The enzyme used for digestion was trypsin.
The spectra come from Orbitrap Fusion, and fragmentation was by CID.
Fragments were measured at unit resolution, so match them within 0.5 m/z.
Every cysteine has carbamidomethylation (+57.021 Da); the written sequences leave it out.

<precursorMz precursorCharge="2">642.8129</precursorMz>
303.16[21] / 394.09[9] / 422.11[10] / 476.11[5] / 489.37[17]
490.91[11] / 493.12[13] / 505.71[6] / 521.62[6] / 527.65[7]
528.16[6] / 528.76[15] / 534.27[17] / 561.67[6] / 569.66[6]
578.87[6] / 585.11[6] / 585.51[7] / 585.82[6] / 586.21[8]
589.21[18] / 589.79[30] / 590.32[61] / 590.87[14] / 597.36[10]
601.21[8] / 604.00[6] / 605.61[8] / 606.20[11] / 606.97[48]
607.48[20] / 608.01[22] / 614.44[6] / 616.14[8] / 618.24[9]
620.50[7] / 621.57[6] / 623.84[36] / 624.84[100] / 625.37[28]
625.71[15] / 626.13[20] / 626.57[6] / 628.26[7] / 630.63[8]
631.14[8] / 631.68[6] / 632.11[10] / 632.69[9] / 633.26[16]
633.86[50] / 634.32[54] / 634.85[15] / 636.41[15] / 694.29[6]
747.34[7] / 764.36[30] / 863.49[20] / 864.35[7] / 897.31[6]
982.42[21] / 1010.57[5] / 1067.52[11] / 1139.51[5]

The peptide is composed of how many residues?
Number of residues: 11.

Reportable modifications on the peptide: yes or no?
None to report.

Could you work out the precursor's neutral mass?
In daltons, 1283.611, from (m/z − 1.00728) × 2.

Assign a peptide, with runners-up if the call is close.
GCGFVQFADRK
Match probability: 99%

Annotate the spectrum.
y2 (303.16), y4 (489.37), y5 (636.41), y6 (764.36), y7 (863.49), y8 (1010.57), y9 (1067.52), y9²⁺ (534.27), y10²⁺ (614.44), b4 (422.11), b9 (982.42), y6-NH3 (747.34), b6-H2O (631.14), a4 (394.09), precursor-H2O²⁺ (633.86), y7 isotope (864.35)

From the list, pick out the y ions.
y2, y4, y5, y6, y7, y8, y9 and y10.

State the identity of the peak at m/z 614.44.
It is y10²⁺ at m/z 614.44: the last 10 residues (CGFVQFADRK), charge 2+.